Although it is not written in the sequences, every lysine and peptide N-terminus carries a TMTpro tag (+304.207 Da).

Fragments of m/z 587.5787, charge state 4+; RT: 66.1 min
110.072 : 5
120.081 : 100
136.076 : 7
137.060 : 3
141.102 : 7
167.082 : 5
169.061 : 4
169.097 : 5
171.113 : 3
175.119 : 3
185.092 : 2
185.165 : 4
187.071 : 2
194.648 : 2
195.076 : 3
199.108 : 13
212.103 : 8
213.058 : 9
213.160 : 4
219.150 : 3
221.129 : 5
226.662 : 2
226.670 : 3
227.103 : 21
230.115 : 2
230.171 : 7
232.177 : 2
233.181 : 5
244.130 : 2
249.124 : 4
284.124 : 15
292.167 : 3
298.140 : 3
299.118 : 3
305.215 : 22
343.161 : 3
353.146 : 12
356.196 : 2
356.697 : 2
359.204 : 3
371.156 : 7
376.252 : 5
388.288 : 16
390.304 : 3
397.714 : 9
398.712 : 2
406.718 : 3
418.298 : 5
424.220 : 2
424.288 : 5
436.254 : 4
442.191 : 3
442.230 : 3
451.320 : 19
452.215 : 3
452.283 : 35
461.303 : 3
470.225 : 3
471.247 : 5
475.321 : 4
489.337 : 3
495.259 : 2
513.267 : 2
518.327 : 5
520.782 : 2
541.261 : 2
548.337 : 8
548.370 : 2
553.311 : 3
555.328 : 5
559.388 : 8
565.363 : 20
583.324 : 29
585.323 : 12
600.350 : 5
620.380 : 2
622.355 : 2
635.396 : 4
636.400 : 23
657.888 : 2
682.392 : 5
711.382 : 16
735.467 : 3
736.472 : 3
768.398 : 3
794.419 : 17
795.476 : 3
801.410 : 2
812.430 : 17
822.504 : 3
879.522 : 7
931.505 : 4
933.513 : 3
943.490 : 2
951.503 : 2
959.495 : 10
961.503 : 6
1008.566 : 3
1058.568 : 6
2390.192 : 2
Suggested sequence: FMQTFVLAPEGSVANK - 99%
Modifications: only the fixed ones
Calculated mass: 2346.2903 Da
Intensity explained: 66%
Backbone bonds with an ion: 14 of 15
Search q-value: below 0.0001
Observed mass: 2346.286 Da
Fragment ions: 120.081 immonium F, 141.102 internal AP-CO, 169.061 internal EG-H2O, 169.097 internal AP, 171.113 internal VA, 185.165 internal VL-CO, 187.071 internal EG, 199.108 internal PE-CO, 212.103 internal QT-H2O, 213.160 internal VL, 221.129 internal TF-CO, 227.103 internal PE, 230.115 internal QT, 244.130 internal GSV, 249.124 internal TF, 284.124 internal PEG, 298.140 internal APE, 305.215 cleaved tag, 371.156 internal PEGS, 424.288 a1, 451.320 y1, 452.283 b1, 470.225 internal PEGSV, 541.261 internal PEGSVA, 548.337 y2-NH3, 553.311 y8²⁺, 555.328 a2, 565.363 y2, 583.324 b2, 636.400 y3, 711.382 b3, 735.467 y4, 794.419 b4-H2O, 812.430 b4, 822.504 y5, 879.522 y6, 931.505 a5, 959.495 b5, 1008.566 y7, 1058.568 b6

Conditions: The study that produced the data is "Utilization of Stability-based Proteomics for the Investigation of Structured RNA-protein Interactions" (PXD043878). The sample derives from Homo sapiens. Digest: trypsin. Instrument: Orbitrap Exploris 480; fragmentation: HCD.